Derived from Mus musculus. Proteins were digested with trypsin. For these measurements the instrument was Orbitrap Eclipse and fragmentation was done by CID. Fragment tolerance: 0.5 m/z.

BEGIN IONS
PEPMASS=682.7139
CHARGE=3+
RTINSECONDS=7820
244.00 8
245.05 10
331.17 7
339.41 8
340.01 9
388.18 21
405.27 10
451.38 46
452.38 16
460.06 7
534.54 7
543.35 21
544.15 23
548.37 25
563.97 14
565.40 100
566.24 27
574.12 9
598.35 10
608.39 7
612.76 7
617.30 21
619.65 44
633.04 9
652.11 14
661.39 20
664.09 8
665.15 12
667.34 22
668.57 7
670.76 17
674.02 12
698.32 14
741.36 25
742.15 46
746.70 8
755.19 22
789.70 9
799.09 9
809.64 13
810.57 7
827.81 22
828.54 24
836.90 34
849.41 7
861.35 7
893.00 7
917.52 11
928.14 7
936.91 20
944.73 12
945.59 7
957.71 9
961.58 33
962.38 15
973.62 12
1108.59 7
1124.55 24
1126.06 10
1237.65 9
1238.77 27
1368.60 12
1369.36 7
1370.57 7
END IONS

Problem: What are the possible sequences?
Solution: SSSIYNPVIYIMLNK(+304.21)
Assignment confidence: high

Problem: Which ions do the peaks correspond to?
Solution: 565.40: y2+; 451.38: y1+; 619.65: b11++; 836.90: y11++; 961.58: b9+; 566.24: y2+ 13C; 548.37: y2-NH3+; 741.36: b13++; 1124.55: b10+; 755.19: y10++; 543.35: y6++; 661.39: y3-NH3+; 936.91: y13++; 452.38: y1+ 13C; 698.32: y9++; 809.64: y4+; 1368.60: b12+; 405.27: y4++; 340.01: y3++; 1237.65: b11+; 789.70: b14-H2O++; 810.57: y4+ 13C; 893.00: y12++

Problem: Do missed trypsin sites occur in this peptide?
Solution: Missed cleavages: none.